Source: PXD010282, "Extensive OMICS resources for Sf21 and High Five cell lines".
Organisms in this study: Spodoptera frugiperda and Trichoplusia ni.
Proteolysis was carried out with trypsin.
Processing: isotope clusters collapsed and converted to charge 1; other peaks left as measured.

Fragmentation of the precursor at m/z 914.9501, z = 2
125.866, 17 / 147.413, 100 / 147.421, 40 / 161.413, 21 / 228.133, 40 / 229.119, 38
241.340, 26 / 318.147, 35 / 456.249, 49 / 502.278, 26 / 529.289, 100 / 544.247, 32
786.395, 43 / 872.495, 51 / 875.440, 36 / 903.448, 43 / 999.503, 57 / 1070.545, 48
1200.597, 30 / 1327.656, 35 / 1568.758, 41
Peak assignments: 529.289 [y4+] | 999.503 [y10+] | 1070.545 [y11+] | 786.395 [y7+] | 1568.758 [y16+] | 228.133 [internal VGA] | 1327.656 [y13+] | 318.147 [b3+] | 502.278 [b5+]
Ranking:
#1 LM(ox)GALQEAGGVGAEPAWR | 90%
Modifications: oxidation on M2 | Monoisotopic mass: 1827.8938 Da | Error: -4.4 ppm | Explained intensity: 47% | Cleavages seen: 7 of 17 | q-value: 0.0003 | Protein match: Gamma-tubulin complex component 3 homolog isoform X1 (LOC113492718, A0A7E5VCX4) | Residues the ladder does not order: L1-M2, A4-L5, Q6-E7, G9-V11, G12-E14, P15-R18